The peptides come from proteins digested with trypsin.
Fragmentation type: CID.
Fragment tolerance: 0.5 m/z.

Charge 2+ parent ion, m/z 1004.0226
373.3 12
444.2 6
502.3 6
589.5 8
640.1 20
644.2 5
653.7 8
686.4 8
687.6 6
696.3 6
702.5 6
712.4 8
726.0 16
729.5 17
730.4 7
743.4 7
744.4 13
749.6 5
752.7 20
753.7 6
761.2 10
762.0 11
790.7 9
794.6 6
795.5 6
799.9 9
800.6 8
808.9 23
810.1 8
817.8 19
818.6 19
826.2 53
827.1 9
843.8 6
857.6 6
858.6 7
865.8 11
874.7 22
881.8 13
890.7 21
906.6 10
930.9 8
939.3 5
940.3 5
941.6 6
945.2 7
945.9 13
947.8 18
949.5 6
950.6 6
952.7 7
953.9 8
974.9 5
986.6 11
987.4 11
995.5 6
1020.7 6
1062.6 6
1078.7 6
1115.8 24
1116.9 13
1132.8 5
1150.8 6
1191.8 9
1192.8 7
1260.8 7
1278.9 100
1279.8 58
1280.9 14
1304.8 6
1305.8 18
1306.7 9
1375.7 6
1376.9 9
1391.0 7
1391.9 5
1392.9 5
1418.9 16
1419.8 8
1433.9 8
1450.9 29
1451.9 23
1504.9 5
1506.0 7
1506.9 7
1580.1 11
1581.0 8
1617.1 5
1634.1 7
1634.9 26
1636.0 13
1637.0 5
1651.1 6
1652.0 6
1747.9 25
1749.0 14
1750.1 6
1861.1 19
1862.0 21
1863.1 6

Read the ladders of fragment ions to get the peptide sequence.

The neutral mass is 2006.031 Da for the 2+ precursor at m/z 1004.0226.

y series, reading in from the C-terminus, initial value water plus a proton (19.018):
y? 373.3: +354.3 = a gap, not read here
y? 589.5: +216.2 = perhaps D + T, or E + S (order unknown)
y? 702.5: +113.0 = L/I
y? 858.6: +156.1 = R
y? 945.9: +87.3 = S
y? 1115.8: +169.9 = perhaps A + V, or G + L/I (order unknown)
y? 1278.9: +163.1 = Y
y? 1450.9: +172.0 = perhaps A + T, or D + G (order unknown)
y? 1580.1: +129.2 = E
y? 1651.1: +71.0 = A
Beyond the last y ion, up to the whole peptide (MH+): 355.9 = a gap, not read here

b series | from N-terminus | start H+ (1.007):
b? 729.5: +728.5 = a gap, not read here
b? 949.5: +220.0 = perhaps G + Y (order unknown)
b? 1062.6: +113.1 = L/I
b? 1305.8: +243.2 = perhaps D + K/Q, or E + N, or G + W, or R + S (order unknown)
b? 1418.9: +113.1 = L/I
b? 1506.0: +87.1 = S
b? 1634.9: +128.9 = E
b? 1747.9: +113.0 = L/I
b? 1861.1: +113.2 = L/I
The last b ion falls 127.9 short of MH+ minus water, which corresponds to K/Q

b 949.5 plus y 1115.8 differs from the neutral mass plus two protons by 57.3 = G

Result: [gap 355.9]AE[gap 172.0]YGLSRLSELL(K/Q), incomplete where a mass is shown. I and L are not distinguished.

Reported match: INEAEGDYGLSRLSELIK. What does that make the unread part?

355.9 = INE (calculated 356.170)
172.0 = GD (calculated 172.048)
Calculated mass 2006.032 Da; observed 2006.031 Da.

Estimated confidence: high, 99%
Fragment annotation: y3 373.3; y5 589.5; y6 702.5; y7 858.6; y8 945.9; y10 1115.8; y11 1278.9; y11++ 640.1; y13 1450.9; y13++ 726.0; y14 1580.1; y14++ 790.7; y15 1651.1; y15++ 826.2; y16++ 890.7; y17++ 947.8; b7 729.5; b9 949.5; b10 1062.6; b12 1305.8; b13 1418.9; b14 1506.0; b15 1634.9; b16 1747.9; b16++ 874.7; b17 1861.1; y11-H2O 1260.8; y12-NH3 1376.9; y13-NH3 1433.9; b7-NH3 712.4; b7 M+1 730.4; y10 M+1 1116.9; y11 M+1 1279.8; b12 M+1 1306.7; b13 M+1 1419.8; y13 M+1 1451.9; b14 M+1 1506.9; y14 M+1 1581.0; b15 M+1 1636.0; y15 M+1 1652.0; b16 M+1 1749.0; b17 M+1 1862.0